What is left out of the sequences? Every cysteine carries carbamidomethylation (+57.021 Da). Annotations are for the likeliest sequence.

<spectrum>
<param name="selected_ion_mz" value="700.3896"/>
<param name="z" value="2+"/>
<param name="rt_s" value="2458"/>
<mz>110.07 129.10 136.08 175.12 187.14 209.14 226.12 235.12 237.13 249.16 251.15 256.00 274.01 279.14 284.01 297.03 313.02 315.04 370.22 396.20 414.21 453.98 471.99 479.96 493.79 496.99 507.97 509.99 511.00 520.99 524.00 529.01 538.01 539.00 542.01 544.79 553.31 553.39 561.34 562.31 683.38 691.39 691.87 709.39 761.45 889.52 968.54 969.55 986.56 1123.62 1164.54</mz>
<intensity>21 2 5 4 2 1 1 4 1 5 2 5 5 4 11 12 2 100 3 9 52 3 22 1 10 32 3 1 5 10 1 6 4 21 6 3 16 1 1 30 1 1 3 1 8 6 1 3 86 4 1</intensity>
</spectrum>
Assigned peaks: 110.07 (immonium H) | 136.08 (immonium Y) | 175.12 (y1) | 226.12 (internal PQ) | 235.12 (internal HP) | 249.16 (a2) | 251.15 (internal IH) | 396.20 (b3-H2O) | 414.21 (b3) | 493.79 (y9++) | 553.31 (y10-H2O++) | 561.34 (y5) | 562.31 (y10++) | 691.39 (prec-H2O++) | 691.87 (prec-NH3++) | 761.45 (y7) | 889.52 (y8) | 986.56 (y9) | 1123.62 (y10)
Best candidate: YIHPQSLSVLSR
ID confidence: almost certain
PTMs: none
Theoretical neutral mass: 1398.7619 Da
Intensity explained: 49%
Backbone bonds with an ion: 6 of 11
Source protein: E3 ubiquitin-protein ligase UBR4 (UBR4, Q5T4S7)
Observed mass: 1398.765 Da

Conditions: The sample was prepared from Homo sapiens. MS2 fragmentation method: HCD.